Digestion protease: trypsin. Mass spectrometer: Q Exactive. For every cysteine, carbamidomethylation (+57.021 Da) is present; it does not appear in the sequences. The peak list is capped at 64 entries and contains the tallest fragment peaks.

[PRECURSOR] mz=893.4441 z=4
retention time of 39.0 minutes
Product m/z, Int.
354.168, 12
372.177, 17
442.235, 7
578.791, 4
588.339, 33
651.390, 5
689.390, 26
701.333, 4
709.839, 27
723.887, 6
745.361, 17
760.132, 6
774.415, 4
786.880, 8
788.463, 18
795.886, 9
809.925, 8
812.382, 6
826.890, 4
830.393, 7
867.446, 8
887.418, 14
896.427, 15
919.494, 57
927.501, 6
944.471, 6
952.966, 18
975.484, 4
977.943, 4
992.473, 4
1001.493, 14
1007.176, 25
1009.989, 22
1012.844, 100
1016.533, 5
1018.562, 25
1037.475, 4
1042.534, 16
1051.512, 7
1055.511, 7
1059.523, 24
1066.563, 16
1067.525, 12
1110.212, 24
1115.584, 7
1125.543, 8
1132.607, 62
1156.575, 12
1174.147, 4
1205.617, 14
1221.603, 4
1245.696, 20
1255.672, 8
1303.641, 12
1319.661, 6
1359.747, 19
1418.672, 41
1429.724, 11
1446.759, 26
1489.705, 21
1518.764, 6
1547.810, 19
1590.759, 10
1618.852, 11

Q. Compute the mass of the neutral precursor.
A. In daltons, 3569.747, from (m/z − 1.00728) × 4.

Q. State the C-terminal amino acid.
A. Lysine, i.e. K.

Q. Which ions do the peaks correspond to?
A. y5 588.34, y6 +T 689.39, y7 +V 788.46, y8 +M 919.49, y9 +V 1018.56, y10 +N 1132.61, y11 +L 1245.70, y12 +N 1359.75, y13 +S 1446.76, y13 2+ 723.89, y14 +T 1547.81, y14 2+ 774.42, y15 +A 1618.85, y15 2+ 809.93, y16 2+ +D 867.45, y19 2+ +DNF 1055.51, y27 2+ 1518.76, y27 3+ 1012.84, y29 3+ +EY 1110.21, b3 +EIE 372.18, y10-NH3 1115.58, y13-NH3 1429.72, y23-NH3 2+ 1319.66, b3-H2O 354.17

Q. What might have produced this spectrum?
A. EIEYPGQVLRFEDNFDATSNLNVMVTPTDKK, 0.99

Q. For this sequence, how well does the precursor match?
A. The theoretical m/z is 893.4410, which gives an error of +3.5 ppm.